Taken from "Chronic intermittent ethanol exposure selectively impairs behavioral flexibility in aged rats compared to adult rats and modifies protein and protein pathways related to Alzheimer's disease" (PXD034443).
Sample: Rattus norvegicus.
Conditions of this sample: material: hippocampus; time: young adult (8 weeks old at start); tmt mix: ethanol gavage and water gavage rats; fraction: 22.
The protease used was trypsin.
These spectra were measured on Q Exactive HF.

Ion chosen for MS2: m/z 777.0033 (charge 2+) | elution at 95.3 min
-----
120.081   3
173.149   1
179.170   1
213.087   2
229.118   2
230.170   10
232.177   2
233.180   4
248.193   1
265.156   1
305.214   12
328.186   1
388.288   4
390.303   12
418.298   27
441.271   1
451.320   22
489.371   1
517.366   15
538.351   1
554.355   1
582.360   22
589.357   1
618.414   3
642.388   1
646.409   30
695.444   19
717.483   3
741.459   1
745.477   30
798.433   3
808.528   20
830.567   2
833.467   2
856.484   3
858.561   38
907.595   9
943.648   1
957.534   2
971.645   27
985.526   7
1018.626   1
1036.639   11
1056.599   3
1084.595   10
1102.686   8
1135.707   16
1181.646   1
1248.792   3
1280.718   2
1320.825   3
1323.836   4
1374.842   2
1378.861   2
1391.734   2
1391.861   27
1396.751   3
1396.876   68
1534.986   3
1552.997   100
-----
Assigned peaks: 1552.997 is precursor, 858.561 is b5, 646.409 is b3, 745.477 is b4, 418.298 is b1, 971.645 is b6, 451.320 is y1, 582.360 is y2, 808.528 is y4, 695.444 is y3, 1135.707 is y7, 517.366 is b2, 305.214 is cleaved tag, 390.303 is a1, 1036.639 is y6, 907.595 is y5, 1102.686 is b7, 717.483 is a4, 618.414 is a3, 830.567 is a5, 229.118 is int VE, 943.648 is a6, 441.271 is int VEVL, 1018.626 is y6-H2O, 328.186 is int VEV, 489.371 is a2
Candidates:
- (+304.21)-IVEVLLMK(+304.21): 99%
Chemical formula: C60[13C]14H131N11[15N]4O17S; Matched intensity: 70%; Backbone bonds with an ion: 7 of 7; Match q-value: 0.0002; From protein: RNA-binding motif protein, X chromosome (Rbmx, Q4V898); Location: 34-41; Observed mass: 1551.992 Da; Order taken from the database: none